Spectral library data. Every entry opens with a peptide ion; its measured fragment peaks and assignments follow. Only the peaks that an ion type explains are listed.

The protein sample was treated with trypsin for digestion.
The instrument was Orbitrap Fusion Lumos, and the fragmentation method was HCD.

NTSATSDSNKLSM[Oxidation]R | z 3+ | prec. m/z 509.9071
131.081, 0.302 <internal SA-CO>
145.097, 0.076 <internal AT-CO>
153.066, 0.078 <y2-NH3²⁺>
155.081, 0.118 <internal AT-H2O>
159.076, 0.286 <internal SA>
161.092, 0.196 <internal TS-CO>
171.076, 0.795 <internal TS-H2O>
173.092, 0.176 <internal AT>
175.119, 0.240 <y1>
188.103, 1.000 <a2>
189.087, 0.155 <internal TS>
198.087, 0.184 <b2-H2O>
199.071, 0.277 <b2-NH3>
216.098, 0.796 <b2>
242.113, 0.198 <internal TSA-H2O>
260.124, 0.096 <internal TSA>
285.119, 0.129 <b3-H2O>
286.103, 0.148 <b3-NH3>
304.114, 0.070 <internal TSD>
345.188, 0.400 <y3-CH4SO>
409.186, 0.415 <y3>
426.224, 0.192 <y7²⁺>
458.272, 0.327 <y4-CH4SO>
483.736, 0.106 <y8²⁺>
495.255, 0.209 <y9-CH4SO²⁺>
522.270, 0.424 <y4>
527.253, 0.348 <y9²⁺>
545.778, 0.323 <y10-CH4SO²⁺>
568.771, 0.073 <y10-H2O²⁺>
577.777, 0.457 <y10²⁺>
581.297, 0.282 <y11-CH4SO²⁺>
586.368, 0.118 <y5-CH4SO>
604.294, 0.083 <y11-H2O²⁺>
613.295, 0.441 <y11²⁺>
624.813, 0.369 <y12-CH4SO²⁺>
647.806, 0.134 <y12-H2O²⁺>
650.365, 0.146 <y5>
656.812, 0.550 <y12²⁺>
700.410, 0.087 <y6-CH4SO>
764.410, 0.080 <y6>
787.442, 0.187 <y7-CH4SO>
851.439, 0.161 <y7>
902.468, 0.152 <y8-CH4SO>
966.467, 0.116 <y8>
989.502, 0.211 <y9-CH4SO>
1053.500, 0.191 <y9>
1090.550, 0.105 <y10-CH4SO>
Reliability: 99%

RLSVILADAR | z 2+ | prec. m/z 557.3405
112.087, 0.018 <immonium R-NH3>
157.108, 0.031 <y1-H2O>
158.092, 0.031 <y1-NH3>
173.128, 0.024 <internal LS-CO>
175.118, 0.111 <y1>
185.128, 0.058 <internal LA>
187.071, 0.016 <internal AD>
187.107, 0.021 <internal SV>
199.180, 0.039 <internal IL-CO>
201.122, 0.027 <internal LS>
227.175, 0.025 <internal IL>
229.128, 0.035 <y2-NH3>
246.155, 1.000 <y2>
298.211, 0.218 <internal ILA>
548.334, 0.027 <p-H2O²⁺>
548.826, 0.145 <p-NH3²⁺>
569.373, 0.043 <b5>
682.459, 0.032 <b6>
753.496, 0.032 <b7>
844.484, 0.045 <y8>
851.496, 0.092 <b8-NH3>
868.521, 0.749 <b8>
939.558, 0.030 <b9>
957.568, 0.066 <y9>
Reliability: 99%

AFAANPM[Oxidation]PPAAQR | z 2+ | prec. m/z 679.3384
120.081, 0.214 <immonium F>
143.081, 0.074 <internal AA>
158.092, 0.056 <y1-NH3>
169.097, 0.043 <internal PA>
175.119, 0.281 <y1>
186.087, 0.081 <internal AN>
191.118, 0.377 <a2>
212.103, 0.080 <internal NP>
217.100, 0.033 <internal PM[Oxidation]-CO>
219.113, 0.586 <b2>
245.095, 0.375 <internal PM[Oxidation]>
257.125, 0.141 <internal AAN>
290.150, 0.511 <b3>
303.177, 0.037 <y2>
320.182, 0.079 <y6²⁺>
333.192, 0.035 <a4>
361.187, 0.082 <b4>
404.193, 0.036 <internal FAAN>
442.226, 0.222 <y8²⁺>
458.204, 0.086 <b5-NH3>
475.230, 0.053 <b5>
542.304, 0.084 <y5>
622.331, 0.088 <y6-NH3>
639.357, 1.000 <y6>
647.334, 0.058 <p-CH4SO²⁺>
722.395, 0.044 <y7-CH4SO>
786.393, 0.065 <y7>
819.447, 0.606 <y8-CH4SO>
883.444, 0.650 <y8>
933.489, 0.128 <y9-CH4SO>
997.487, 0.108 <y9>
1004.524, 0.054 <y10-CH4SO>
1068.525, 0.044 <y10>
1075.563, 0.037 <y11-CH4SO>
1139.563, 0.032 <y11>
Reliability: 99%

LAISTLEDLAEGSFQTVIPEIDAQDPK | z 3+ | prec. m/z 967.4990
157.133, 0.039 <a2>
173.128, 0.056 <internal IS-CO>
185.128, 0.118 <b2>
199.107, 0.047 <internal PE-CO>
201.123, 0.094 <internal IS>
212.102, 0.100 <internal QT-H2O>
226.154, 0.040 <y2-H2O>
227.102, 0.159 <internal PE>
230.113, 0.054 <internal QT>
244.128, 0.048 <y4²⁺>
244.165, 0.318 <y2>
276.133, 0.076 <internal FQ>
298.212, 0.071 <b3>
340.186, 0.102 <internal IPE>
344.180, 0.037 <internal TLE>
359.193, 0.044 <y3>
455.212, 0.094 <internal PEID>
468.280, 0.081 <b5-H2O>
486.290, 0.081 <b5>
506.749, 0.135 <y9²⁺>
526.249, 0.060 <internal PEIDA>
558.286, 0.101 <y5>
599.373, 0.037 <b6>
654.307, 0.053 <internal PEIDAQ>
673.312, 0.077 <y6>
786.397, 0.101 <y7>
825.432, 0.051 <b8-H2O>
843.442, 0.143 <b8>
915.446, 0.053 <y8>
956.524, 0.065 <b9>
1012.490, 1.000 <y9>
1027.561, 0.049 <b10>
1125.573, 0.284 <y10>
1156.607, 0.042 <b11>
1224.638, 0.099 <y11>
1282.646, 0.047 <b13-H2O>
1325.685, 0.063 <y12>
Reliability: 99%